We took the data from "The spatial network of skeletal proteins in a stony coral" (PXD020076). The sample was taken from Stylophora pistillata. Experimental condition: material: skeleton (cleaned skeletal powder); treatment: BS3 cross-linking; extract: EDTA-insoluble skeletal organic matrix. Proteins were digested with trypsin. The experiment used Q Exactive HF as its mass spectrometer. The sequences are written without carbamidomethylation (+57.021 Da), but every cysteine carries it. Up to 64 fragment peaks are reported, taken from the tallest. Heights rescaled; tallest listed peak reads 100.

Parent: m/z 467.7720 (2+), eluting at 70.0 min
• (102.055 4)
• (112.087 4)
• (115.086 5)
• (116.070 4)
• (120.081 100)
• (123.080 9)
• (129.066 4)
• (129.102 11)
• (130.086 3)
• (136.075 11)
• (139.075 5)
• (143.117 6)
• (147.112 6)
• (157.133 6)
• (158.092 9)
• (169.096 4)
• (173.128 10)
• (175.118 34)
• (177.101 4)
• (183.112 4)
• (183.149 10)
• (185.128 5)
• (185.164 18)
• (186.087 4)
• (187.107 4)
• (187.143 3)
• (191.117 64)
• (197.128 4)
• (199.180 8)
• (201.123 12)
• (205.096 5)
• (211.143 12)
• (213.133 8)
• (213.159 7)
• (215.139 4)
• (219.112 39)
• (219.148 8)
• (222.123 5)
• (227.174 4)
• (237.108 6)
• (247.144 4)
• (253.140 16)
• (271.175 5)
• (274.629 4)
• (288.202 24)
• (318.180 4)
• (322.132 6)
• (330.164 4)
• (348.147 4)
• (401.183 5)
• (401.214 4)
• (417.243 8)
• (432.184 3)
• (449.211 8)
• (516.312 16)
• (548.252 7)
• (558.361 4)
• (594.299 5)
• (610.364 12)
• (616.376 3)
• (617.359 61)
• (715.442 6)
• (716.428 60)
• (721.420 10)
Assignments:
175.118  y1 +R
288.202  y2 +I
417.243  y3 +Q(+0.98)
516.312  y4 +V
617.359  y5 +T
716.428  y6 +V
219.112  b2 +AF
318.180  b3 +V
158.092  y1-NH3
271.175  y2-NH3
401.214  b4-H2O
191.117  a2
173.128  internal-VT-CO
183.112  internal-VT-H2O
201.123  internal-VT
219.148  internal-FV-CO
247.144  internal-FV
330.164  internal-TVQ(+0.98)
112.087  R-NH3 immonium
120.081  F immonium
Possible peptides:
* AFVTVQ(+0.98)IR 0.99
Modified residues: deamidation on Q6 | Monoisotopic mass: 933.5284 Da | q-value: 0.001 | Source protein: Protein dachsous (ds, A0A2B4RUG8) | Organism: Stylophora pistillata | Residues the ladder does not order: A1-F2